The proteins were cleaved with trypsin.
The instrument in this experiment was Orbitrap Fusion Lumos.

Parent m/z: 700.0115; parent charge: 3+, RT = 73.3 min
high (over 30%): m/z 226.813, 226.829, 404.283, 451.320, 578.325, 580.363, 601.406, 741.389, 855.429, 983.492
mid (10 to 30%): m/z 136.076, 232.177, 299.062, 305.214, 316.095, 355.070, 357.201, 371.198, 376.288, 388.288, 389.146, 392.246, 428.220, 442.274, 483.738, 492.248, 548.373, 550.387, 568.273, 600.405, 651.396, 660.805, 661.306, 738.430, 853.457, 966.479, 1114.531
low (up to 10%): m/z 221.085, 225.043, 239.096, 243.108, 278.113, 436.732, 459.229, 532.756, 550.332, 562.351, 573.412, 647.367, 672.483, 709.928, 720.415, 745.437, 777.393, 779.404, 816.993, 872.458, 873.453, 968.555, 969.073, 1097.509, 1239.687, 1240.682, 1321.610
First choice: [TMTpro]-SWYNQMMDSAEK[TMTpro] (very strong)
Mods: a TMTpro tag on the N-terminus and a TMTpro tag on K12
Chemical formula: C79[13C]14H142N18[15N]4O28S2
Calculated mass: 2097.0156 Da
Backbone bonds with an ion: 11 of 11
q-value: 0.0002
Measured neutral mass: 2097.013 Da
Explained peaks: 136.076 -> Y immonium; 243.108 -> int NQ; 278.113 -> int YN; 305.214 -> whole tag; 392.246 -> b1; 451.320 -> y1; 550.332 -> a2; 562.351 -> y2-H2O; 578.325 -> b2; 580.363 -> y2; 651.396 -> y3; 720.415 -> y4-H2O; 738.430 -> y4; 741.389 -> b3; 853.457 -> y5; 855.429 -> b4; 983.492 -> b5; 1097.509 -> b6-NH3; 1114.531 -> b6